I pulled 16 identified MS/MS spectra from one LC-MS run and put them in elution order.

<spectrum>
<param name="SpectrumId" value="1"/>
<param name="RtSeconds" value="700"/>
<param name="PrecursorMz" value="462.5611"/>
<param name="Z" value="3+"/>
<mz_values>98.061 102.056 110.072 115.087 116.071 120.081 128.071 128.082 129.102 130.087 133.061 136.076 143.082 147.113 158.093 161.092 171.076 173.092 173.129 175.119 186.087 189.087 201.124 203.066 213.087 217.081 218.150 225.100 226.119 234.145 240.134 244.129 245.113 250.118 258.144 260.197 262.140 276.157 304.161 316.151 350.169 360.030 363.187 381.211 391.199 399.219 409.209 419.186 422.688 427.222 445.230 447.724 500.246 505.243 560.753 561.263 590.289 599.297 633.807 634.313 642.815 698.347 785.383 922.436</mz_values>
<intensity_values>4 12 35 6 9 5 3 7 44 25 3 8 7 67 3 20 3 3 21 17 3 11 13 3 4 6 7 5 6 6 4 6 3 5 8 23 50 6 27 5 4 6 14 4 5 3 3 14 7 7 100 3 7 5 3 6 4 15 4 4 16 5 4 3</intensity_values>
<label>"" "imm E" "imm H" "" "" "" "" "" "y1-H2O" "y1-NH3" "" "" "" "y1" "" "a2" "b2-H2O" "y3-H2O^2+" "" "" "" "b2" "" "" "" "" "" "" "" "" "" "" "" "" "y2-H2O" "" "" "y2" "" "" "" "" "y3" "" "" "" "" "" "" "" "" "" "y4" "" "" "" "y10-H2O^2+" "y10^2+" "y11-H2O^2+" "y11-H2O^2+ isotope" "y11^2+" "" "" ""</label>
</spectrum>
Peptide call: TSSDREPLHSEK
Confidence: almost certain
Modifications: none; Monoisotopic mass: 1384.6583 Da; Precursor mass error: +2.3 ppm; Source protein: Prion-like-(Q/N-rich)-domain-bearing protein (pqn-89, Q9N2X8); Measured neutral mass: 1384.661 Da

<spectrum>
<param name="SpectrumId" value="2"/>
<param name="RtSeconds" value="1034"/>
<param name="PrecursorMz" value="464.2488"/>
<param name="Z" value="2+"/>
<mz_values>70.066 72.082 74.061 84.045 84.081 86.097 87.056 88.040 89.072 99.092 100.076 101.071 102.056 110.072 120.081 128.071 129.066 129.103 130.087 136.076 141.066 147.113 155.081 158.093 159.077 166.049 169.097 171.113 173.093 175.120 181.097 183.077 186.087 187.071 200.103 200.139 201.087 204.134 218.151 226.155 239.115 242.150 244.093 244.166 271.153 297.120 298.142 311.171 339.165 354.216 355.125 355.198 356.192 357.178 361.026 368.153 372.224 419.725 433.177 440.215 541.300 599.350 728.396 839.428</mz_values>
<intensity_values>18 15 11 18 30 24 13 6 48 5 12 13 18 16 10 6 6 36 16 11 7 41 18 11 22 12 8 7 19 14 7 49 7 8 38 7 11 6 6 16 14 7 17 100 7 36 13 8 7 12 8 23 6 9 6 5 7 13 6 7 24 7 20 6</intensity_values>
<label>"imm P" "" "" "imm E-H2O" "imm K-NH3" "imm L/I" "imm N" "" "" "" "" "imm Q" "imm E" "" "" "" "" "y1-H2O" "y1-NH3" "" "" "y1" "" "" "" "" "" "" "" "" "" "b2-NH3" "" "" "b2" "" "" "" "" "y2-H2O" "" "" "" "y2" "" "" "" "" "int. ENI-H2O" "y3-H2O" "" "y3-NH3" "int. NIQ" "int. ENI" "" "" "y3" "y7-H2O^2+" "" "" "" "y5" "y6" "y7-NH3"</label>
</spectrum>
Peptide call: AQENIQPK
Confidence: almost certain
Modifications: none; Monoisotopic mass: 926.4821 Da; Precursor mass error: +1.0 ppm; Source protein: Protein linkin (lnkn-1, P30639); Measured neutral mass: 926.483 Da

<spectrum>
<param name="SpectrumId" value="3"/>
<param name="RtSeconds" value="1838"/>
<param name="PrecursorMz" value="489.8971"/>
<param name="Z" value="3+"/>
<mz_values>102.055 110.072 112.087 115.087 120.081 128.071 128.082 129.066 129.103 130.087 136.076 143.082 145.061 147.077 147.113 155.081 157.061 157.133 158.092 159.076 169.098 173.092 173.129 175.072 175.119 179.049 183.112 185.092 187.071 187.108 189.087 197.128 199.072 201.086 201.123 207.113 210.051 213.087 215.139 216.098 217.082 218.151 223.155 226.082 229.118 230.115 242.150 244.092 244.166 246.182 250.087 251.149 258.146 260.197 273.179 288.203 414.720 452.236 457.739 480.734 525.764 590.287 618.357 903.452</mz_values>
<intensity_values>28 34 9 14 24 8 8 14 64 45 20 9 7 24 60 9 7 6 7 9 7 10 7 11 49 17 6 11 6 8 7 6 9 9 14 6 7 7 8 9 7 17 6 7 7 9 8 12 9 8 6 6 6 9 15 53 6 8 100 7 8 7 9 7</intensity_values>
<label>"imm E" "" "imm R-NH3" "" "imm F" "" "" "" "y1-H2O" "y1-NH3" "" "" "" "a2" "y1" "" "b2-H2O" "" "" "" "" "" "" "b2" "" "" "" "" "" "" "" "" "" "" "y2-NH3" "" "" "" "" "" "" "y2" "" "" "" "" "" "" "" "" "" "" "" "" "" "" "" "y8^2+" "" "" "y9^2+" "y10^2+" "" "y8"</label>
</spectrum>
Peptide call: SSNEFSTRPDEAK
Confidence: almost certain
Modifications: none; Monoisotopic mass: 1466.6638 Da; Precursor mass error: +3.9 ppm; Source protein: Ribosome-recycling factor, mitochondrial (mrrf-1, P91478); Measured neutral mass: 1466.669 Da

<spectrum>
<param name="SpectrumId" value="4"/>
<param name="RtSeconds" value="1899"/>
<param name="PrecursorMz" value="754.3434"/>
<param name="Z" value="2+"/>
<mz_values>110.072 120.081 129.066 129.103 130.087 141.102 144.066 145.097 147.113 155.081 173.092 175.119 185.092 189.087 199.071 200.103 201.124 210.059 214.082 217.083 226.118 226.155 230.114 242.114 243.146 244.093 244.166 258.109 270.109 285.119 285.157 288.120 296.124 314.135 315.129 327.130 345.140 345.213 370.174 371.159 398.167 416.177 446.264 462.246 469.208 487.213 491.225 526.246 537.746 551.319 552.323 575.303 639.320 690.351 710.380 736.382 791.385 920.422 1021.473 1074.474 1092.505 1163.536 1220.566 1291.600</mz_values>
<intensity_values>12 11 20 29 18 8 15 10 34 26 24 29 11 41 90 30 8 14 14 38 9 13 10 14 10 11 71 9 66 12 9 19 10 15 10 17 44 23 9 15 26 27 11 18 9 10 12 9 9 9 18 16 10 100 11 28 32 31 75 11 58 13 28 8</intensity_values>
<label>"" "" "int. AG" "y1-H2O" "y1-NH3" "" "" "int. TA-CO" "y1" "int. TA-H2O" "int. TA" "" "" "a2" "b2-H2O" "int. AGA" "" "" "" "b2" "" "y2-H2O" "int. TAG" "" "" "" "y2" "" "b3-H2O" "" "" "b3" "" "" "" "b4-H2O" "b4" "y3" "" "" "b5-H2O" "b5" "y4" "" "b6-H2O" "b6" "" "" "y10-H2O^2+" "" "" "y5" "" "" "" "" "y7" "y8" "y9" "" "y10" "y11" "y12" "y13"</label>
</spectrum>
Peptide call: DTAGAATETDETTPK
Confidence: almost certain
Modifications: none; Monoisotopic mass: 1506.6686 Da; Precursor mass error: +2.4 ppm; Source protein: Prion-like-(Q/N-rich)-domain-bearing protein (pqn-27, O02238); Measured neutral mass: 1506.672 Da

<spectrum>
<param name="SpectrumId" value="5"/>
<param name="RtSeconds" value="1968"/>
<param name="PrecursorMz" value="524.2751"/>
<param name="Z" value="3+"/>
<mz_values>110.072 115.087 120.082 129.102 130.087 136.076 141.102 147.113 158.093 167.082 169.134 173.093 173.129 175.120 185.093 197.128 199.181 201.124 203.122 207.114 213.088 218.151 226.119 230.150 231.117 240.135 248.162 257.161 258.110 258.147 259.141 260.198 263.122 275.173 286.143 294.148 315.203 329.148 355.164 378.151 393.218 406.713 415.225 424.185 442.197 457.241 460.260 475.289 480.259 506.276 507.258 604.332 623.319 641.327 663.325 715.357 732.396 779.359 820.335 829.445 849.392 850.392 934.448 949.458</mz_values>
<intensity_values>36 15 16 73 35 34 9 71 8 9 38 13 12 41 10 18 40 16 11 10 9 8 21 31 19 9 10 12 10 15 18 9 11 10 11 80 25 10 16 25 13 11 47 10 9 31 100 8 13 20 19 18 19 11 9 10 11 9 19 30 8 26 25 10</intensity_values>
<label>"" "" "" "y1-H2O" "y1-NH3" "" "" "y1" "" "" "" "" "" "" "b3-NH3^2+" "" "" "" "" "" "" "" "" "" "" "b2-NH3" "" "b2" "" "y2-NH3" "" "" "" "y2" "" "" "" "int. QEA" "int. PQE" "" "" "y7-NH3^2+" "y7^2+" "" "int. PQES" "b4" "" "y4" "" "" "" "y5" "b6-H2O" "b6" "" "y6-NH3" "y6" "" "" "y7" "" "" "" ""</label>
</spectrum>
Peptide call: KQEAPSTPQESIQK
Confidence: almost certain
Modifications: none; Monoisotopic mass: 1569.7999 Da; Precursor mass error: +2.3 ppm; Source protein: Charged multivesicular body protein 4b (vps-32.1, Q18886); Measured neutral mass: 1569.803 Da

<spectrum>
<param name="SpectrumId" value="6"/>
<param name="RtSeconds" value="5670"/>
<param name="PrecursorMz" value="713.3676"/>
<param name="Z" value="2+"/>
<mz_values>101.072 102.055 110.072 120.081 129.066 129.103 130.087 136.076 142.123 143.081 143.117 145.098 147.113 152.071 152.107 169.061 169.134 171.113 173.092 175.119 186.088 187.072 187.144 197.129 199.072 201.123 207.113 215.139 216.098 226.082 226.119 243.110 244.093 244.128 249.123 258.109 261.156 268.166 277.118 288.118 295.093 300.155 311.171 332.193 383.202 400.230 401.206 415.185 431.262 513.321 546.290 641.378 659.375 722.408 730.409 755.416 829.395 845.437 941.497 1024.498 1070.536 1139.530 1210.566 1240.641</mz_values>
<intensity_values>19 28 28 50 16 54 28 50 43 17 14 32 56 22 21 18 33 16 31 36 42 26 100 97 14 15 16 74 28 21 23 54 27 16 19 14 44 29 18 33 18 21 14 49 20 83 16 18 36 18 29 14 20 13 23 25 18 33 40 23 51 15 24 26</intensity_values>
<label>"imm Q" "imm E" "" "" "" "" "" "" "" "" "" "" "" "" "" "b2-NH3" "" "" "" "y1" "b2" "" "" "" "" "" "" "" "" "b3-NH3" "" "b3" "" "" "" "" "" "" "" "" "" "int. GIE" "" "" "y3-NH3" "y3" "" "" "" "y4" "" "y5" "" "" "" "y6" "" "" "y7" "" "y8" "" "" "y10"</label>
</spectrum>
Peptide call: GQGIEWNQLPQR
Confidence: almost certain
Modifications: none; Monoisotopic mass: 1424.7161 Da; Precursor mass error: +3.2 ppm; Source protein: Uncharacterized protein (oxy-5, A7DT45); Measured neutral mass: 1424.721 Da

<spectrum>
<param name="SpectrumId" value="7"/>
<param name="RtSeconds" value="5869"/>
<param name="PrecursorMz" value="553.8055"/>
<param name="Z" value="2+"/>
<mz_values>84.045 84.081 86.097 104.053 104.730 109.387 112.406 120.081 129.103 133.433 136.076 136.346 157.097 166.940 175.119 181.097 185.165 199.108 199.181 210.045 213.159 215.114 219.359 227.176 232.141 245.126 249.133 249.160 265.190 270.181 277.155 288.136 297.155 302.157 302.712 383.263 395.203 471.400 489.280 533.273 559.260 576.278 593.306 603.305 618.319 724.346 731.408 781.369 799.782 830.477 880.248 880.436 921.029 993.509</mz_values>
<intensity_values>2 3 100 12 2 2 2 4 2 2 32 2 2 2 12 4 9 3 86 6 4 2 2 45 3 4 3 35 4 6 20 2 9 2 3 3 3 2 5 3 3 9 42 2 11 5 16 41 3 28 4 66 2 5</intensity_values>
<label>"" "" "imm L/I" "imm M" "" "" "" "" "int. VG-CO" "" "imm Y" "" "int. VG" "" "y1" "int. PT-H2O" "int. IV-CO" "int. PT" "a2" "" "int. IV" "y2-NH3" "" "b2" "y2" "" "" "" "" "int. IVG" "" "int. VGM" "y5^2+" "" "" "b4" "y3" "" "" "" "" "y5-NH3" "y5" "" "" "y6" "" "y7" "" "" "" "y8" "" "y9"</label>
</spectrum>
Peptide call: IIVGMPTYGR
Confidence: almost certain
Modifications: none; Monoisotopic mass: 1105.5954 Da; Precursor mass error: +0.9 ppm; Source protein: Probable endochitinase (cht-1, Q11174); Measured neutral mass: 1105.596 Da

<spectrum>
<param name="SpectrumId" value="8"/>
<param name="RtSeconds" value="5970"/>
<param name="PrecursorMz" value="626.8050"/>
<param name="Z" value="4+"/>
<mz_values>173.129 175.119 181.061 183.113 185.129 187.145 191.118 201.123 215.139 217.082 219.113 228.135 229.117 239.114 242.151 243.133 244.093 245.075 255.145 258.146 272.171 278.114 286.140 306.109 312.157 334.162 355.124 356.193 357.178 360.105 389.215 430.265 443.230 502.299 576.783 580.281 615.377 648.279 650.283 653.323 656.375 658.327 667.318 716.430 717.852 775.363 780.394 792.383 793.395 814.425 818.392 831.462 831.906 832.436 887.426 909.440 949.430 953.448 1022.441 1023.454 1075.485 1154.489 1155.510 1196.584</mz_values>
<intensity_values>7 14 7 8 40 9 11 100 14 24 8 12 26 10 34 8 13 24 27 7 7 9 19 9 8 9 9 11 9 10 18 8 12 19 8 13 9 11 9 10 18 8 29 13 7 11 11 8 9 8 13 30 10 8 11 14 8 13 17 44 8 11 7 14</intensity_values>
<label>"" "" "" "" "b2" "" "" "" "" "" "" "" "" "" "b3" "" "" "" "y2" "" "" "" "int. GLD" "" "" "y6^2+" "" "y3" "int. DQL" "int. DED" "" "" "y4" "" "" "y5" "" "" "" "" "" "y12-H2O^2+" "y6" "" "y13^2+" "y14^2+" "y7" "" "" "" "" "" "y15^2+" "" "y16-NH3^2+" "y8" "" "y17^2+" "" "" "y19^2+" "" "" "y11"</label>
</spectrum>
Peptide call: LAGLDEDQLDTHSTVEISHSTHV
Confidence: almost certain
Modifications: none; Monoisotopic mass: 2503.1827 Da; Precursor mass error: +3.3 ppm; Source protein: ABC transporter ced-7 (ced-7, P34358); Measured neutral mass: 2503.191 Da

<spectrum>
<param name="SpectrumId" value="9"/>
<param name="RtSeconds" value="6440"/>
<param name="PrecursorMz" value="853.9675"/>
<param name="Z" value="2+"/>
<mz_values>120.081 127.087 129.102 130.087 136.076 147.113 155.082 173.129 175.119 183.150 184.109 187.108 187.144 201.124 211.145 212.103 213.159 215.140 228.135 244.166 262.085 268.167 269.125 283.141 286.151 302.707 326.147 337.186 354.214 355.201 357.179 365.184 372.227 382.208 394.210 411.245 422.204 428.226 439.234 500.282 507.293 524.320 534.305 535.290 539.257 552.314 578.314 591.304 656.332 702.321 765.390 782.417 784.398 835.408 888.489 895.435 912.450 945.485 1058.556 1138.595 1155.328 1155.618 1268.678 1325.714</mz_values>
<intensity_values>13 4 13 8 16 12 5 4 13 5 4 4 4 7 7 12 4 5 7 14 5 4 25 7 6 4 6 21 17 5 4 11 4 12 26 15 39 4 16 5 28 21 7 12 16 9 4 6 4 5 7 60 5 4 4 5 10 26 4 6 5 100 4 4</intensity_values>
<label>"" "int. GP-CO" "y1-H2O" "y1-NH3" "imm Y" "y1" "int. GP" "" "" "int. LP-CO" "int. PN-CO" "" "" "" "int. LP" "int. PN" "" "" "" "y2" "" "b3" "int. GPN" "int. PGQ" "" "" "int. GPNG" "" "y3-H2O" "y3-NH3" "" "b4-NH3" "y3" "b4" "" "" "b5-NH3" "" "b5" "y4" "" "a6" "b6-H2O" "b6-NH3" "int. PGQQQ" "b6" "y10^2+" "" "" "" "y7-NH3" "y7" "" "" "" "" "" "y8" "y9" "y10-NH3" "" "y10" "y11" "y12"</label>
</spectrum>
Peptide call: IGPNGLPIYPGQQQPK
Confidence: almost certain
Modifications: none; Monoisotopic mass: 1705.9152 Da; Precursor mass error: +3.1 ppm; Source protein: IST1 homolog (istr-1, G5ECX8); Measured neutral mass: 1705.920 Da

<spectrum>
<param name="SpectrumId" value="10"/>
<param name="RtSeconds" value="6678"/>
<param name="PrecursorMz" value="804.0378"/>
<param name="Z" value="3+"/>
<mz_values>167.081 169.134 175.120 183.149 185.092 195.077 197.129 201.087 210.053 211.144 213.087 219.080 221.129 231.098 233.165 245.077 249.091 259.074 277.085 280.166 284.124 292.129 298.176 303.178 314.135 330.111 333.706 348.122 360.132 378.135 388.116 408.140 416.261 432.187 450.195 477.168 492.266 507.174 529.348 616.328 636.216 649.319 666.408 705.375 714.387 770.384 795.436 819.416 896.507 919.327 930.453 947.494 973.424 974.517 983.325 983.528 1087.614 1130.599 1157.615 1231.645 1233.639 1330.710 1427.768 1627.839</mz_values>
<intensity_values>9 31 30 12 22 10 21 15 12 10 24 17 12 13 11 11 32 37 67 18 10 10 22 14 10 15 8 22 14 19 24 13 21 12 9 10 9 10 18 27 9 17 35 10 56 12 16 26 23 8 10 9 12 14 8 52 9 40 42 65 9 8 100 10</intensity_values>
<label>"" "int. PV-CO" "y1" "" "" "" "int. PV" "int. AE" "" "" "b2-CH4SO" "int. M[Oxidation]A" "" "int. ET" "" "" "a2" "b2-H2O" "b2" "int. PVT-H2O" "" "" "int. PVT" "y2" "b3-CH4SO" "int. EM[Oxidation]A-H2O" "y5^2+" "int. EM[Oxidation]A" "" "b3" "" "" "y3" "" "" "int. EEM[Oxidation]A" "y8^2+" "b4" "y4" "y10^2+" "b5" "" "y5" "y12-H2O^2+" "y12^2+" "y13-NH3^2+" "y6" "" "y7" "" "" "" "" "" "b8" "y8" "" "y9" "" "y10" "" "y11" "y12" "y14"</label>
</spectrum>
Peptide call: M[Oxidation]ETEEM[Oxidation]AEPVTFSTEHLLQR
Confidence: almost certain
Modifications: oxidation on M1 and oxidation on M6; Monoisotopic mass: 2409.0828 Da; Precursor mass error: +3.6 ppm; Source protein: COP9 signalosome complex subunit 6 (csn-6, Q95PZ0); Measured neutral mass: 2409.092 Da

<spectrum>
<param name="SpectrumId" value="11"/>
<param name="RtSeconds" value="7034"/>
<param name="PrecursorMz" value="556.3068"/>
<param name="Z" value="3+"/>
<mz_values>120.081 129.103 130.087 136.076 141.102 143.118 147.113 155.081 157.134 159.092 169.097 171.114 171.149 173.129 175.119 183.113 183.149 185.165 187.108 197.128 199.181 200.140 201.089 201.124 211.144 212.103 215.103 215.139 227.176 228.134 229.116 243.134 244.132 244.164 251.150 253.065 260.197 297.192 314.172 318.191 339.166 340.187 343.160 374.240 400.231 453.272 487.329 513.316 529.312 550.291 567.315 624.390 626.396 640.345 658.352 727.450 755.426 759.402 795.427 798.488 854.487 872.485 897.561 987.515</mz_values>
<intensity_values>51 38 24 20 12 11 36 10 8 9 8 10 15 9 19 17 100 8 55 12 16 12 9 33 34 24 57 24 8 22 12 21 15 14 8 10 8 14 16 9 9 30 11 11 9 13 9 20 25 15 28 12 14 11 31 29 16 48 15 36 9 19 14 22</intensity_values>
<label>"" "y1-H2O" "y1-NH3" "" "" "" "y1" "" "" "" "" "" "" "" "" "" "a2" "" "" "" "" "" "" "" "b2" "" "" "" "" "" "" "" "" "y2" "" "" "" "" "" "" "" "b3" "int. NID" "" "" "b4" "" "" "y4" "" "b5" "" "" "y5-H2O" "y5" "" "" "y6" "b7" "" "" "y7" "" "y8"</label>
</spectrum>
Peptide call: PLELNIDLTEERPK
Confidence: almost certain
Modifications: none; Monoisotopic mass: 1665.8938 Da; Precursor mass error: +2.9 ppm; Source protein: BTB domain-containing protein (ivns-1, Q21854); Measured neutral mass: 1665.899 Da

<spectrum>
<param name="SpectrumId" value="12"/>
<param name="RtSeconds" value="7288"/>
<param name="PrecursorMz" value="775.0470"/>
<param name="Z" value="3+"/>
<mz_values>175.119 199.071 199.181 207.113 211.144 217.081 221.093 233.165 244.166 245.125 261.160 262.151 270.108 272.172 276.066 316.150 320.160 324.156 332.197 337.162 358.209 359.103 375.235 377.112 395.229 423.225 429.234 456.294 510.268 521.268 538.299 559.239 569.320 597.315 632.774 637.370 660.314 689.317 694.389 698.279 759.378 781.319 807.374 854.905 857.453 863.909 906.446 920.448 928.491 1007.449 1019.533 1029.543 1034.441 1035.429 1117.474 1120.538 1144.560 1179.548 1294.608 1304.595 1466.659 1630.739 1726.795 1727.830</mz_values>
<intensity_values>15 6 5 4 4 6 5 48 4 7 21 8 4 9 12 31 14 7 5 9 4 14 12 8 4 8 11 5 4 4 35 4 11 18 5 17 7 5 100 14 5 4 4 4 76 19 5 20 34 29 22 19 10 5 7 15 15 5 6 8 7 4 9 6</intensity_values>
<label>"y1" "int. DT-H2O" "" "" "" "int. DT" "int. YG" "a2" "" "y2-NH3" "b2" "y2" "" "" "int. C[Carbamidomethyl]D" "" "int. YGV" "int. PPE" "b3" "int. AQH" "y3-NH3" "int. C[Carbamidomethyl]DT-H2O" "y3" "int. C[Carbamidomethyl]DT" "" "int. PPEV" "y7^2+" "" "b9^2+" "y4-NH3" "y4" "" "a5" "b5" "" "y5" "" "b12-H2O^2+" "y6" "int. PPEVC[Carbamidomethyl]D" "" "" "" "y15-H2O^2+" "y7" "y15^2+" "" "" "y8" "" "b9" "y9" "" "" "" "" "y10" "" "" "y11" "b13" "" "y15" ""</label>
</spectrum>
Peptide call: LFAQHPPEVC[Carbamidomethyl]DTAYGVYLSR
Confidence: almost certain
Modifications: carbamidomethylation on C10; Monoisotopic mass: 2322.1103 Da; Precursor mass error: +3.8 ppm; Source protein: Ig-like domain-containing protein (igcm-3, Q22096); Measured neutral mass: 2322.119 Da

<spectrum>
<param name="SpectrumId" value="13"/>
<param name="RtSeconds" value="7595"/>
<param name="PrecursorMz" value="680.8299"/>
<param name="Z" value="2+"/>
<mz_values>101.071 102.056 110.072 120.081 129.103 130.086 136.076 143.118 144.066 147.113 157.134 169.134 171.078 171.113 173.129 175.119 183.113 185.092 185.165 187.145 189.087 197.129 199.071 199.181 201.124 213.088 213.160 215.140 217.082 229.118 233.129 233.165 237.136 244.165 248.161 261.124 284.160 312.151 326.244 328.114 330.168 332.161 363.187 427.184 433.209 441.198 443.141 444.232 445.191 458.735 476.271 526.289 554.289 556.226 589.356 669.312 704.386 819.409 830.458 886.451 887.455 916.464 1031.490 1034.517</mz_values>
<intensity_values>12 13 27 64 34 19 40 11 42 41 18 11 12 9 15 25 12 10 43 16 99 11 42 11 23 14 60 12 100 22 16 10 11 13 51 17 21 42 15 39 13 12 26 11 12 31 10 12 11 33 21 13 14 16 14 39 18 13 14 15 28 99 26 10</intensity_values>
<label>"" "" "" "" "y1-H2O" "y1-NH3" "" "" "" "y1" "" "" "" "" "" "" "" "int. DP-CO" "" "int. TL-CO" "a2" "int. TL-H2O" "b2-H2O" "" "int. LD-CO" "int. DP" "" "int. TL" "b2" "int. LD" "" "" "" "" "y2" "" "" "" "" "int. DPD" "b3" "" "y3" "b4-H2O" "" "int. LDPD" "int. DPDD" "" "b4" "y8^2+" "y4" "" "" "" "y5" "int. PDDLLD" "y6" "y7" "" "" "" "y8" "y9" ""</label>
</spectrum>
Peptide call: DTLDPDDLLDTK
Confidence: almost certain
Modifications: none; Monoisotopic mass: 1359.6406 Da; Precursor mass error: +3.4 ppm; Source protein: Transthyretin-like protein 16 (ttr-16, P55955); Measured neutral mass: 1359.645 Da

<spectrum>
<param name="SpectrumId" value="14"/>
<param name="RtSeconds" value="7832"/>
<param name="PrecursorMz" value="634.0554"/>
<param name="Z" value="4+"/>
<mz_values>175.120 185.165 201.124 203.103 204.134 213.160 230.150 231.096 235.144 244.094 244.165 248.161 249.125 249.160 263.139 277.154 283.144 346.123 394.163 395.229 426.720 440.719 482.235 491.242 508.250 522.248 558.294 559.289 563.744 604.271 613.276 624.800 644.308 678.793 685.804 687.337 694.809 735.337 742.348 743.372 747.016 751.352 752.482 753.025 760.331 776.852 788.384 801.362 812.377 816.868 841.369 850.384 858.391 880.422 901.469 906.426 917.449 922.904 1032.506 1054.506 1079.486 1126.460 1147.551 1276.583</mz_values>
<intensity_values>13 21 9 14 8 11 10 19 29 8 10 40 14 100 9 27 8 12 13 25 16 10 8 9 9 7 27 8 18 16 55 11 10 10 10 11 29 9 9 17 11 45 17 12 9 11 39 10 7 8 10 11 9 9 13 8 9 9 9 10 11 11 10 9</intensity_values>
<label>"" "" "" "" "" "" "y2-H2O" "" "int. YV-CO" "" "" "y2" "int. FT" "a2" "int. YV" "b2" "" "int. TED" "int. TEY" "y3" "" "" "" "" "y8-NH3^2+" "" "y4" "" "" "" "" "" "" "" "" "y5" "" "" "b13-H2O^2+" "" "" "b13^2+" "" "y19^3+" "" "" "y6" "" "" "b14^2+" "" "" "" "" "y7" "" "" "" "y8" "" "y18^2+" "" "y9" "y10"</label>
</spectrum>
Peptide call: LYVSGVREDHTEDMLTEYFTK
Confidence: almost certain
Modifications: none; Monoisotopic mass: 2532.1843 Da; Precursor mass error: +3.2 ppm; Source protein: Heterogeneous nuclear ribonucleoprotein A1 (hrpa-1, Q22037); Measured neutral mass: 2532.192 Da

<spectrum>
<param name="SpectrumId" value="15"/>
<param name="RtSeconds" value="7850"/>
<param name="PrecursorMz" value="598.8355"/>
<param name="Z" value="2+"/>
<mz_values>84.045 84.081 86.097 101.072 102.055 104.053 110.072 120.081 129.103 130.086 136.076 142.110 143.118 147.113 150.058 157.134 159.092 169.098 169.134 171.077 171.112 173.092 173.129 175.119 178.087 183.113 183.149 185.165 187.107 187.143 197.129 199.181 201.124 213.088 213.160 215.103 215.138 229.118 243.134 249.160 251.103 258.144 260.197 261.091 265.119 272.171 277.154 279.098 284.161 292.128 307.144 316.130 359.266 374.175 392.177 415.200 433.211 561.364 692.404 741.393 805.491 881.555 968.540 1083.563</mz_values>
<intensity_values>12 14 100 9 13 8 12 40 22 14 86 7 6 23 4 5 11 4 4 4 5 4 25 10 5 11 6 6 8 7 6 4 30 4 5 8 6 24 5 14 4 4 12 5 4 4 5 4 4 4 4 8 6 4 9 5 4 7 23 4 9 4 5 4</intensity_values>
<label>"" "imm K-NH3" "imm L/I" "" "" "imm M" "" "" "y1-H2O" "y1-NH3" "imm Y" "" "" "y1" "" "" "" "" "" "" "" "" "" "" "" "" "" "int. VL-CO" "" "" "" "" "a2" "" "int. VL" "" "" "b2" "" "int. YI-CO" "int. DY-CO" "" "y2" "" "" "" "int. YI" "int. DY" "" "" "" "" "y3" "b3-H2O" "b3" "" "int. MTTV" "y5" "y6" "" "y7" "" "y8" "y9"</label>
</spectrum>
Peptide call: LDYIMTTVLK
Confidence: almost certain
Modifications: none; Monoisotopic mass: 1195.6522 Da; Precursor mass error: +3.5 ppm; Source protein: Bromodomain-containing protein bet-1 (bet-1, Q95Y80); Measured neutral mass: 1195.656 Da

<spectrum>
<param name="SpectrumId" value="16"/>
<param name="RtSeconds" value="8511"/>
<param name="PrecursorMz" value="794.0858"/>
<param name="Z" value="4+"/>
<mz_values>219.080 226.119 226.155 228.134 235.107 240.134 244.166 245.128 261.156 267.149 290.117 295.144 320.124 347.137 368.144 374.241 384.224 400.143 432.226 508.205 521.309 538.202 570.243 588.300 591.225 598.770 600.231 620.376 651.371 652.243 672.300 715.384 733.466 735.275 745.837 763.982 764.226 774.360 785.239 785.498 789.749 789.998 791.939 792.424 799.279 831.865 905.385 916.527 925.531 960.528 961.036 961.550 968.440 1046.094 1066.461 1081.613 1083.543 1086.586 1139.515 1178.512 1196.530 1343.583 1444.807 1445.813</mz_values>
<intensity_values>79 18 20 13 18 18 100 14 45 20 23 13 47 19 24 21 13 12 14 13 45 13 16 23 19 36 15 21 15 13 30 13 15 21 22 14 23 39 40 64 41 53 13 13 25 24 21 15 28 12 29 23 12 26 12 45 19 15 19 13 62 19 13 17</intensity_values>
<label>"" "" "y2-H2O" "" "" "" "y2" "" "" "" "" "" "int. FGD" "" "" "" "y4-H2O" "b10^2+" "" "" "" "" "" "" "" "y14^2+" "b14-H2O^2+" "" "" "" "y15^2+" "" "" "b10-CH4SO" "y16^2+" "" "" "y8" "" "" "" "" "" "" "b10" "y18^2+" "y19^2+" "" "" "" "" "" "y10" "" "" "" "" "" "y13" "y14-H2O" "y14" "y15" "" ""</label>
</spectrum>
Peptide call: M[Oxidation]GGGGGGGHDPFSSFFGDFFGGGGGHGGEEGTPK
Confidence: highly likely
Modifications: oxidation on M1; Monoisotopic mass: 3172.3006 Da; Precursor mass error: +4.3 ppm; Source protein: DnaJ homolog dnj-20 (dnj-20, Q8MPX3); Measured neutral mass: 3172.314 Da

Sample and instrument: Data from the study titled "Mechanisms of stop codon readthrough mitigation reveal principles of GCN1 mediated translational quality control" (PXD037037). The study covers Caenorhabditis elegans and Homo sapiens. Peptides were generated by digestion with trypsin. Recorded with HCD fragmentation (instrument: Q Exactive HF).